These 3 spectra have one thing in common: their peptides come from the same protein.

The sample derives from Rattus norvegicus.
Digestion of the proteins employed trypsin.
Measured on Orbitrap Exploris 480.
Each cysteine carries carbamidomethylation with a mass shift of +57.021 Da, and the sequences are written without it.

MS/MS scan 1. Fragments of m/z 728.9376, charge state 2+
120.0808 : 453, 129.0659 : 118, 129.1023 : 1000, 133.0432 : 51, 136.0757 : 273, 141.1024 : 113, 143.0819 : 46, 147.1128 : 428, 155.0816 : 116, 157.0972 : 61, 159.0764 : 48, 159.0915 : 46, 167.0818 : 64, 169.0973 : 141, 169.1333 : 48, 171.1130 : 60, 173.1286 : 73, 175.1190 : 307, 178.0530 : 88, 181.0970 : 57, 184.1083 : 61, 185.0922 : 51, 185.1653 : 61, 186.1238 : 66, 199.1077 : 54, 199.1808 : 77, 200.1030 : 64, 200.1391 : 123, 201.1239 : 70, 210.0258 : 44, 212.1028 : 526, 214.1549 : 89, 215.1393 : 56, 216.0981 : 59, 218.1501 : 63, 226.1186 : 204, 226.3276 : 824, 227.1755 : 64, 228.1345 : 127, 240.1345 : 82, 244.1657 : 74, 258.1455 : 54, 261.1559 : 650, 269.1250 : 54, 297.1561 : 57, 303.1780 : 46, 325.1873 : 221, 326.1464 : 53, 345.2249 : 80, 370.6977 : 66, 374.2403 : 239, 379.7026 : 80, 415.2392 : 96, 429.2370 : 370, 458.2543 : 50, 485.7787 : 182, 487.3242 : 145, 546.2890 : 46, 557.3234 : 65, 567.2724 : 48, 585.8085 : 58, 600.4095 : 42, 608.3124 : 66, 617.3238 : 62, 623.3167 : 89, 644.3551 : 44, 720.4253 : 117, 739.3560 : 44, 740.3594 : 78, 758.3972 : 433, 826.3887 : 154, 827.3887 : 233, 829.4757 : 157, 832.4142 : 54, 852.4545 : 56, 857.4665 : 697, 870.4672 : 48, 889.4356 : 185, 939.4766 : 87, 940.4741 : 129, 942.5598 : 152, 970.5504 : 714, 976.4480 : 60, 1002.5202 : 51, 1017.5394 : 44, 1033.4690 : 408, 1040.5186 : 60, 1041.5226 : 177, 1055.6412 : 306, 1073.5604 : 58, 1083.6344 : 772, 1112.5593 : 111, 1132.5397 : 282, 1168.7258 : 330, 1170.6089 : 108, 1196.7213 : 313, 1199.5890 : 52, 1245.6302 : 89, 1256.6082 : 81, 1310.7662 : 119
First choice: RAVMVSNVLLINK (prob. 99%)
Peak assignments:
129.1023 y1-H2O
1083.6344 b10
970.5504 b9
857.4665 b8
261.1559 y2
758.3972 b7
147.1128 y1
429.2370 b8²⁺
1168.7258 a11
1196.7213 b11
1055.6412 a10
374.2403 y3
485.7787 b9²⁺
829.4757 a8
942.5598 a9
487.3242 y4
1310.7662 b12
720.4253 precursor-NH3²⁺
379.7026 b7²⁺
370.6977 b7-H2O²⁺
557.3234 b5
458.2543 b4
644.3551 b6
600.4095 y5
Probably co-isolated: NLKEQGVTFPAIGSQAAEQAK, charge 3, m/z 729.72; its peaks: y2 218.1501, b2 228.1345, y5 546.2890, y6 617.3238, y8 832.4142, b8 870.4672, y9 889.4356, y10 1002.5202, b9 1017.5394, y11 1073.5604, y12 1170.6089

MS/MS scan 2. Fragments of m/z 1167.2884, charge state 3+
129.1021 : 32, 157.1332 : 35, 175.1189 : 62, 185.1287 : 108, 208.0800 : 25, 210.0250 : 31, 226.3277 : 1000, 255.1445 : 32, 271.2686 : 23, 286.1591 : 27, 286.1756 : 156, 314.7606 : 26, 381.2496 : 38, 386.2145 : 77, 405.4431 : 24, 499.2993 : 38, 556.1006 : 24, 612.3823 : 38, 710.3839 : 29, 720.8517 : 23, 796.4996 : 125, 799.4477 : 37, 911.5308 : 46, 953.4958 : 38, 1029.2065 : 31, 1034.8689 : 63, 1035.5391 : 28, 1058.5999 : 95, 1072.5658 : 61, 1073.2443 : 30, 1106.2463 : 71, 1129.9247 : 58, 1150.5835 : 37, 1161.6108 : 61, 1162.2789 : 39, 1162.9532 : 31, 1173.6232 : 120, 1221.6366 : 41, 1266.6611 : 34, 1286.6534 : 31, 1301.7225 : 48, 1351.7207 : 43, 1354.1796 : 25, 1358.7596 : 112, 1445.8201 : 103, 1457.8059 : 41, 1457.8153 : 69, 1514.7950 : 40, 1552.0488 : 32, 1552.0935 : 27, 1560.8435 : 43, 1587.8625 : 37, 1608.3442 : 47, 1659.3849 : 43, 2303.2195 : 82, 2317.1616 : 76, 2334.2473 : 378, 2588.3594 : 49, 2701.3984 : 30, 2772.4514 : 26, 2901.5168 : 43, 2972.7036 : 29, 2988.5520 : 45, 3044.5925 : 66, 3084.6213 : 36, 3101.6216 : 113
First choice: LATLGGSQALGLDREIGNFEVGKDFDALLINPR (prob. 99%)
Peak assignments:
286.1756 b3
796.4996 y7
1173.6232 y10
3101.6216 y29
1358.7596 y12
185.1287 b2
1058.5999 y9
2303.2195 y20
386.2145 y3
1457.8153 y13
3044.5925 y28
175.1189 y1
1161.6108 precursor-NH3³⁺
2588.3594 y23
1301.7225 y11
911.5308 y8
1221.6366 b24²⁺
612.3823 y5
499.2993 y4
381.2496 b4-H2O
157.1332 a2
255.1445 y2-NH3
1286.6534 b25-NH3²⁺
710.3839 b8-H2O
2772.4514 y25

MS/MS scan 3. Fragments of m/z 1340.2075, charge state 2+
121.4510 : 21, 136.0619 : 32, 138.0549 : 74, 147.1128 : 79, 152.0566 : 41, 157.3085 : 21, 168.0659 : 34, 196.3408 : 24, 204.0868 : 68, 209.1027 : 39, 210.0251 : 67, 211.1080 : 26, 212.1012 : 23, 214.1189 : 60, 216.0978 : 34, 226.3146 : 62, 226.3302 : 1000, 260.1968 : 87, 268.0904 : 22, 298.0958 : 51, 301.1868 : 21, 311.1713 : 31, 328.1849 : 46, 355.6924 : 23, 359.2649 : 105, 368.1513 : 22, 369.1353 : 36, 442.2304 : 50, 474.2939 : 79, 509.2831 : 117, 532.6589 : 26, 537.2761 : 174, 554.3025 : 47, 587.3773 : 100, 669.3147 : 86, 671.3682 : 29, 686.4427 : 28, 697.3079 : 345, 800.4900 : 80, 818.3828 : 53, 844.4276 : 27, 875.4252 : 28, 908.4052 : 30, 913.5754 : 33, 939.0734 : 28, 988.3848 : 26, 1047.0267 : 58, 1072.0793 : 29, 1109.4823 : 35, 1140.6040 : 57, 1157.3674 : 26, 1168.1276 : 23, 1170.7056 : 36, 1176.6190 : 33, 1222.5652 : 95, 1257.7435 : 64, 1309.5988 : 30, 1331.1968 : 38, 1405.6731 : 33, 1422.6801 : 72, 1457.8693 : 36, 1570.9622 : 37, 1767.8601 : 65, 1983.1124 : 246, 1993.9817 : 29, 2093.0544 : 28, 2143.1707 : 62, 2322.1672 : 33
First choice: GASIAHCPNSNLSLSSGLLNVLDVLK (prob. 99%)
Peak assignments:
697.3079 b7
1983.1124 y19
537.2761 b6
509.2831 a6
359.2649 y3
587.3773 y5
1222.5652 b12
260.1968 y2
669.3147 a7
800.4900 y7
147.1128 y1
474.2939 y4
1422.6801 b14
1257.7435 y12
214.1189 NV internal
1047.0267 b21²⁺
1140.6040 y21²⁺
818.3828 b17-H2O²⁺
298.0958 HC internal
442.2304 NVLD internal
328.1849 VLD internal
209.1027 AH internal
1331.1968 precursor-H2O²⁺
369.1353 AHC internal
1170.7056 y11
1457.8693 y14
1109.4823 b11
216.0978 b3
913.5754 y8
311.1713 b4-H2O
908.4052 b9
1309.5988 b13
1072.0793 y20²⁺
1993.9817 b20
875.4252 b18-NH3²⁺
686.4427 y6
2093.0544 b21
212.1012 PN internal

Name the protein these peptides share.
Guanine deaminase (Gda, Q9WTT6).

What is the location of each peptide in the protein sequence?
GASIAHCPNSNLSLSSGLLNVLDVLK (295-320), RAVMVSNVLLINK (345-357), LATLGGSQALGLDREIGNFEVGKDFDALLINPR (371-403).

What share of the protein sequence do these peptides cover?
72 out of 454 residues (16%).